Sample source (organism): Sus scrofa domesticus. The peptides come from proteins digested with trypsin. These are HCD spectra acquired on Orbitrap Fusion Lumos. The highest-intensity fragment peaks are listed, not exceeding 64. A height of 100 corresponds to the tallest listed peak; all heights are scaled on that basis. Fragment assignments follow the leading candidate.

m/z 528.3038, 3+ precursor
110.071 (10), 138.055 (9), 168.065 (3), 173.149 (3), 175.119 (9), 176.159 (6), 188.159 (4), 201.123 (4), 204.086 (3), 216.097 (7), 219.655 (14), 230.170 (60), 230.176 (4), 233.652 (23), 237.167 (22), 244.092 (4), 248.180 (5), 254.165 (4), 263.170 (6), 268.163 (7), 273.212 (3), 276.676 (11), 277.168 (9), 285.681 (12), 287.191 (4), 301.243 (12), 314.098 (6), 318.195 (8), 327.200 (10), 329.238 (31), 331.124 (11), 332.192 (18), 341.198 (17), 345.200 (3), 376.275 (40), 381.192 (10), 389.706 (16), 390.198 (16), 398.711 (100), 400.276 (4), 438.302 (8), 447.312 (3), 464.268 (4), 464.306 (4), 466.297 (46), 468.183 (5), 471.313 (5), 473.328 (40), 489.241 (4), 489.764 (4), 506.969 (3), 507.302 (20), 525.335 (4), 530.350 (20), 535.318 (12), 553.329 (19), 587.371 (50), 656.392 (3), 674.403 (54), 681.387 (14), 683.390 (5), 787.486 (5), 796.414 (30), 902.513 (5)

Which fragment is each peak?
376.275 (y1), 473.328 (y2), 237.167 (y2^2+), 530.350 (y3), 587.371 (y4), 674.403 (y5), 787.486 (y6), 902.513 (y7), 329.238 (b1), 466.297 (b2), 233.652 (b2^2+), 553.329 (b3), 277.168 (b3^2+), 681.387 (b4), 341.198 (b4^2+), 796.414 (b5), 398.711 (b5^2+), 656.392 (y5-H2O), 535.318 (b3-H2O), 268.163 (b3-H2O^2+), 332.192 (b4-H2O^2+), 389.706 (b5-H2O^2+), 390.198 (b5-NH3^2+), 489.764 (b7-H2O^2+), 301.243 (a1), 438.302 (a2), 525.335 (a3), 201.123 (internal LS), 216.097 (internal SQ), 244.092 (internal QD), 331.124 (internal SQD), 468.183 (internal HSQD), 110.071 (imm(H)), 230.170 (intact tag)

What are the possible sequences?
#1 [+229.1629]-VHSQDLSGGPK[+229.1629]: near certain, 99%

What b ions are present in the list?
b1, b2, b3, b4 and b5.